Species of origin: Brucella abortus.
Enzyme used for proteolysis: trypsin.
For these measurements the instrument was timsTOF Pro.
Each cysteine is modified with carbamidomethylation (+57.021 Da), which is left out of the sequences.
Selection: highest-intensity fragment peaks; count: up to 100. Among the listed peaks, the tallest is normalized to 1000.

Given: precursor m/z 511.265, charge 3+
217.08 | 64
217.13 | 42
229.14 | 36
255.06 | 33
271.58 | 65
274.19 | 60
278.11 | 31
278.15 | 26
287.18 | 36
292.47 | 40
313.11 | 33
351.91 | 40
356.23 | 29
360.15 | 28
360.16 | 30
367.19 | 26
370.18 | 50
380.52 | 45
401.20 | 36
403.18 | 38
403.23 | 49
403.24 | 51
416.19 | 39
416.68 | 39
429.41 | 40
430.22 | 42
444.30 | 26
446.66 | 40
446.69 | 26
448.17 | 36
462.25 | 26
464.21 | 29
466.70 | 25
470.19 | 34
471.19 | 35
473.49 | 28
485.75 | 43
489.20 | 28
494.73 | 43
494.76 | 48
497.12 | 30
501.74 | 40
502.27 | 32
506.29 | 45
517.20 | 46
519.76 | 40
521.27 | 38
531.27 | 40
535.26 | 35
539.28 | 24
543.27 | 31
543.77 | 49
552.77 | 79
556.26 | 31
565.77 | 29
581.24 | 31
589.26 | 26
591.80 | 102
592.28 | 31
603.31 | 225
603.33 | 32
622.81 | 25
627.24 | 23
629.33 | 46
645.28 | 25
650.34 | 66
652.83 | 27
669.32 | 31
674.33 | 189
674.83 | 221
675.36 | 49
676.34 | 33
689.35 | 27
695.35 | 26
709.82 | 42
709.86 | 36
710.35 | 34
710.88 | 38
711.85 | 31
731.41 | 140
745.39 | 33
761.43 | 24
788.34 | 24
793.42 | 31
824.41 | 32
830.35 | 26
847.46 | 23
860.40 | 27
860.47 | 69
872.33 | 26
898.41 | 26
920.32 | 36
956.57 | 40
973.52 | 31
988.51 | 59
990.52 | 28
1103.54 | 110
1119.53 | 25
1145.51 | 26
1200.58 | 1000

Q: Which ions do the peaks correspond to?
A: 1200.58 (y10) | 603.31 (y5) | 674.83 (y11++ 13C) | 674.33 (y11++) | 731.41 (y6) | 1103.54 (y9) | 591.80 (y10-H2O++) | 274.19 (y2) | 988.51 (y8) | 403.23 (y3) | 543.77 (y9-NH3++) | 494.76 (y8++) | 485.75 (y8-H2O++) | 709.86 (y12++) | 470.19 (int. PDEQ) | 543.27 (y9-H2O++) | 592.28 (y10-NH3++) | 489.20 (int. FPDE)

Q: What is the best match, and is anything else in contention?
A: IAFPDEQKAEEVR
Probability correct: 0.99

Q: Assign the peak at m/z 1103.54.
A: Peak at m/z 1103.54, assigned y9: the last 9 residues (DEQKAEEVR), charge 1+.